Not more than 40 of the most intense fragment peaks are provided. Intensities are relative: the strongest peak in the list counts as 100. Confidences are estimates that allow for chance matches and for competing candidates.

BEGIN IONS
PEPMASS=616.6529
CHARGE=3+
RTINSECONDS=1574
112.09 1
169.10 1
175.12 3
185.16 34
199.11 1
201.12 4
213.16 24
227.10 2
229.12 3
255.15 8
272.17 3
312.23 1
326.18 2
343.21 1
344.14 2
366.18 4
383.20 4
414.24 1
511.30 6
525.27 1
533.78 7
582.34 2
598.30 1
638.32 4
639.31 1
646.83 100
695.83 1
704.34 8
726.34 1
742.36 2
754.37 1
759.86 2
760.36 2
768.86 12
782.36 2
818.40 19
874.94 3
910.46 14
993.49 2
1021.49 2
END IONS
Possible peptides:
#1 VLVEDPERPAC[Carbamidomethyl]APAAPR, secure
Molecular formula: C79H130N24O25S; Precursor error: +0.5 ppm; Share of listed intensity explained: 96%; Cleavages seen: 15 of 16; Observed mass: 1846.937 Da; Order not shown by the fragments: P9-A10
Assigned peaks: 112.09 = immonium R-NH3, 169.10 = int. PA, 175.12 = y_1, 185.16 = a_2, 199.11 = int. PE-CO, 201.12 = int. VE-CO, 213.16 = b_2, 227.10 = int. PE, 229.12 = int. VE, 255.15 = y_2-NH3, 272.17 = y_2, 312.23 = b_3, 326.18 = y_3-NH3, 343.21 = y_3, 344.14 = int. VED, 383.20 = int. PER, 414.24 = y_4, 511.30 = y_5, 525.27 = y_10-NH3++, 533.78 = y_10++, 582.34 = y_6, 598.30 = y_11++, 638.32 = y_12-NH3++, 646.83 = y_12++, 695.83 = y_13-NH3++, 704.34 = y_13++, 742.36 = y_7, 759.86 = y_14-H2O++, 760.36 = y_14-H2O++ isotope, 768.86 = y_14++, 818.40 = y_15++, 874.94 = y_16++, 910.46 = y_9

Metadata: The sample: run type: standard. The experiment used HCD for fragmentation. Origin: chemical peptide synthesis.